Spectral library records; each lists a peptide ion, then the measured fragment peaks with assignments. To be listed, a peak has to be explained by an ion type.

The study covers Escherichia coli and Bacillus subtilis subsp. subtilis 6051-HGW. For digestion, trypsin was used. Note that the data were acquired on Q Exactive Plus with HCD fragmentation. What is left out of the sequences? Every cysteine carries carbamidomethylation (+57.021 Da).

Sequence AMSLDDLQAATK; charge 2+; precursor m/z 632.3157
104.053,0.09 <M immonium>
129.102,0.14 <y1-H2O>
147.113,0.08 <y1>
173.128,0.45 <int SL-CO>
175.090,1.00 <a2>
201.124,0.16 <int SL>
203.085,0.41 <b2>
242.149,0.43 <int LQ>
248.161,0.11 <y2>
272.106,0.27 <b3-H2O>
290.117,0.29 <b3>
316.147,0.08 <int SLD>
319.197,0.07 <y3>
390.233,0.10 <y4>
518.295,0.08 <y5>
746.410,0.14 <y7>
861.427,0.87 <y8>
974.503,0.32 <y9>
1061.537,0.70 <y10>
Certainty: near certain, 99%